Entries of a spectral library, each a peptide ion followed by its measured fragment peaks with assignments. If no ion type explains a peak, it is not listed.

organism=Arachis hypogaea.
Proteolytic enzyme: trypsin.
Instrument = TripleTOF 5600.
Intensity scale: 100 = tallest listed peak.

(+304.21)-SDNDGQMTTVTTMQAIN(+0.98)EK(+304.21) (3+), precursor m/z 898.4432
104.053 | 17 <imm(M)>
305.216 | 12 <whole tag>
392.248 | 25 <b1>
433.212 | 17 <internal MTTV>
451.317 | 43 <y1>
507.272 | 32 <b2>
562.347 | 20 <y2-H2O>
580.369 | 100 <y2>
678.367 | 15 <y3-NH3>
695.379 | 80 <y3>
719.316 | 12 <b4-NH3>
808.487 | 50 <y4>
879.497 | 25 <y5>
903.396 | 26 <b6-H2O>
921.412 | 87 <b6>
990.551 | 30 <y6-NH3>
1007.577 | 27 <y6>
1024.472 | 16 <a7>
1035.451 | 15 <b7-NH3>
1052.468 | 20 <b7>
1135.491 | 47 <b8-H2O>
1153.492 | 18 <b8>
1236.545 | 22 <b9-H2O>
1239.669 | 16 <y8>
1254.548 | 22 <b9>
Chance of being right: 99%

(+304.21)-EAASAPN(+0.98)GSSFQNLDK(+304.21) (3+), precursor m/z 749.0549
229.119 | 6 <internal LD>
243.111 | 6 <internal QN>
270.107 | 16 <internal PN(+0.98)G>
305.210 | 11 <whole tag>
363.166 | 5 <internal SFQ>
406.256 | 7 <a1>
434.253 | 68 <b1>
451.314 | 37 <y1>
505.286 | 50 <b2>
548.341 | 10 <a3>
566.345 | 73 <y2>
576.329 | 28 <b3>
645.344 | 29 <b4-H2O>
663.355 | 53 <b4>
679.417 | 30 <y3>
706.400 | 14 <a5>
716.385 | 33 <b5-H2O>
734.394 | 100 <b5>
756.394 | 7 <y11²⁺>
776.430 | 7 <y4-NH3>
793.472 | 30 <y4>
903.508 | 9 <y5-H2O>
904.498 | 6 <y5-NH3>
921.533 | 16 <y5>
946.489 | 11 <b7>
1003.516 | 9 <b8>
1068.599 | 6 <y6>
1159.537 | 5 <b10-H2O>
1177.553 | 9 <b10>
Chance of being right: 95%